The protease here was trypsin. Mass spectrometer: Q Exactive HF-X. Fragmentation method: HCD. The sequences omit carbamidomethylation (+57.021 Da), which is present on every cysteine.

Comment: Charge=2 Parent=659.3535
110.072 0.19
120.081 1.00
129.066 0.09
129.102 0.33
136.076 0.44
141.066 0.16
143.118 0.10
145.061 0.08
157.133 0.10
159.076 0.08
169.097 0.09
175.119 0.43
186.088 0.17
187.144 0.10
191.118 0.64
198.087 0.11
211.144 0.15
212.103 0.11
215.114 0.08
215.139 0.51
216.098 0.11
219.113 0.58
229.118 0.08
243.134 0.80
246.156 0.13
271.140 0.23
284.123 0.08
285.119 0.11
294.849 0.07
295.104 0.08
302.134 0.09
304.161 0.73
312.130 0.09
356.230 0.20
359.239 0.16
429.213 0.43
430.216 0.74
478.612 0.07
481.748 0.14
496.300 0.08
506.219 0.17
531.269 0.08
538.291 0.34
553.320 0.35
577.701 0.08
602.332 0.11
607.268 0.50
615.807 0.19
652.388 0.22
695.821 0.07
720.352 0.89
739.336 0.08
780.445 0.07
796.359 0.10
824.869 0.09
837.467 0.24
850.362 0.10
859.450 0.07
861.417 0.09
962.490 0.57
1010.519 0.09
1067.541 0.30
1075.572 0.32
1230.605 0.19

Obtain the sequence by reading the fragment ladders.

Given a precursor m/z of 659.3535 and a charge of 2+, the neutral mass equals 1316.692 Da.

Series: y; read from: C-terminus; start: water plus a proton (19.018):
y1 175.119: +156.101 = R
y2 304.161: +129.042 = E
y4 506.219: +202.058 = a gap that may be A + M, or D + S (this step gives no order)
y5 607.268: +101.049 = T
y6 720.352: +113.084 = L/I
y(n) 962.490: +242.138 = a gap that may be E + L/I, or K + N (this step gives no order)
y(n) 1075.572: +113.082 = L/I
From the last y ion to the whole peptide (MH+): 242.13 = a gap that may be E + L/I, or K + N (this step gives no order)

What the steps support is [242.13]L[242.138]LT[202.058]ER; they leave the rest open. Read L as L or I.

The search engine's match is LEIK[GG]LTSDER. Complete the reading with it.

Gap 242.13 -> LE (242.127)
Gap 242.138 -> K[GG] (242.138)
Gap 202.058 -> SD (202.059)
Peptide mass: 1316.694 Da (calculated).

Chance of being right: 0.99
Fragment matches:
175.119: y1+
215.139: a2+
243.134: b2+
304.161: y2+
481.748: y7++
506.219: y4+
538.291: y8++
607.268: y5+
720.352: y6+
962.490: y7+
1075.572: y8+